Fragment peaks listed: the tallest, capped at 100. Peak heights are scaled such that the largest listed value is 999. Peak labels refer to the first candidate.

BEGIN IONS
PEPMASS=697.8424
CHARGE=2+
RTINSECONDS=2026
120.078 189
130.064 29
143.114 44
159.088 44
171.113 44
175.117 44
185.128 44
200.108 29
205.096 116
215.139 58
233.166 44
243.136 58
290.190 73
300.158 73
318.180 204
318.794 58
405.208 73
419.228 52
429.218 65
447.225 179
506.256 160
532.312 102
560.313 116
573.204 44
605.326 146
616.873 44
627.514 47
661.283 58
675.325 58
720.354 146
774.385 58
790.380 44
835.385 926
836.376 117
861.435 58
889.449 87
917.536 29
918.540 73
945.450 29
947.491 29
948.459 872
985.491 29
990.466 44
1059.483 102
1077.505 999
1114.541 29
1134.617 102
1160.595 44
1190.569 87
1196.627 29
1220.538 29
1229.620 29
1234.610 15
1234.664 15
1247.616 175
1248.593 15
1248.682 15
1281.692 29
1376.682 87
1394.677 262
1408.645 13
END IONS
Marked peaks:
175.117  y1
405.208  y3
506.256  y4
605.326  y5
720.354  y6
835.385  y7
948.459  y8
1077.505  y9
1190.569  y10
1247.616  y11
205.096  b2
318.180  b3
447.225  b4
560.313  b5
675.325  b6
990.466  b9
1059.483  y9-H2O
1229.620  y11-H2O
429.218  b4-H2O
290.190  a3
419.228  a4
532.312  a5
1394.677  precursor
171.113  internal GI
215.139  internal IE-CO
243.136  internal IE
120.078  imm F
Leading candidate: FGIELDDVTTER, 99%
Molecular formula: C60H95N15O23 | Precursor mass error: -1.6 ppm | Backbone bonds with an ion: 10 of 11 | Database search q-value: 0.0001 | Order not fixed by the main ion series: T10-E11

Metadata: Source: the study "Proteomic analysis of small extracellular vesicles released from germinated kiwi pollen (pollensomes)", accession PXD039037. The sample material stems from Actinidia chinensis. Sample details: material: extracellular vesicles from pollen; treatment: germinated pollen; medium: germination medium (10% sucrose, boric acid, calcium nitrate). Proteins were subjected to digestion with trypsin. Mass spectrometer used: TripleTOF 6600.